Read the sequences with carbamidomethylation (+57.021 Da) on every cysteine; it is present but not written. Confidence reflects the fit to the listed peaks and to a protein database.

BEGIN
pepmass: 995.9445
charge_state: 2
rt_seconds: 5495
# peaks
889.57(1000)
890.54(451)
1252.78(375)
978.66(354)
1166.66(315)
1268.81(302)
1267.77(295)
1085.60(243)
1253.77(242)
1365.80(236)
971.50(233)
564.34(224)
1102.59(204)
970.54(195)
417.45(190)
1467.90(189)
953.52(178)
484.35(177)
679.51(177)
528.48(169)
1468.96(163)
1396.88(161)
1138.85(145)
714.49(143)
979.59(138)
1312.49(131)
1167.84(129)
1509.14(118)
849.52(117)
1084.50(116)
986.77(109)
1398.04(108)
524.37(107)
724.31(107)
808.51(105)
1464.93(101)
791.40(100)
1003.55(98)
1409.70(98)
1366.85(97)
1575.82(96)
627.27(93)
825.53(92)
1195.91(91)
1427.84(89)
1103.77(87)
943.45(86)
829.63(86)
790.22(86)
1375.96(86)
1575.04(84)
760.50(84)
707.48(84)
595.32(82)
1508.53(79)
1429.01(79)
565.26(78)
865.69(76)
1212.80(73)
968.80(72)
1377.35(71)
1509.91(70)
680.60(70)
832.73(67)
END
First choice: DFNFAETYNPIDFGGQR (confidence 99%)
Mods: none; Precursor mass error: -5.7 ppm; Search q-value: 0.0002; Organism: Myxococcus xanthus; Precursor neutral mass: 1989.874 Da; Residues whose order the peaks leave open: D1-F4, P10-I11, G14-R17
What each peak is: y4 = 417.45, b4 = 524.37, y5 = 564.34, y5 iso1 = 565.26, b5 = 595.32, y6 = 679.51, y6 iso1 = 680.60, b6-NH3 = 707.48, b6 = 724.31, b7-NH3 = 808.51, b7 = 825.53, y8 = 889.57, y8 iso1 = 890.54, b8-H2O = 970.54, b8-NH3 = 971.50, y9 = 1003.55, b9-H2O = 1084.50, b9-NH3 = 1085.60, b9 = 1102.59, b9 iso1 = 1103.77, y10 = 1166.66, y10 iso1 = 1167.84, y11 = 1267.77, y12 = 1396.88, y12 iso1 = 1398.04, b12-H2O = 1409.70, b12 = 1427.84, b12 iso1 = 1429.01, y13 = 1467.90, y13 iso1 = 1468.96

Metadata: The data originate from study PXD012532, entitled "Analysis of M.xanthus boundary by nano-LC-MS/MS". The sample was obtained from Myxococcus xanthus DK 1622. The sample: strain: DK1622; material: colony cells from interaction zone; medium: CTT agar (1.5%); pairing: wild type with wild type (non-boundary); genotype: wild type. Enzyme used for proteolysis: trypsin. Spectra were acquired by CID fragmentation; the instrument was LTQ Orbitrap Velos. Fragment masses are of low resolution, good to about 0.5 m/z.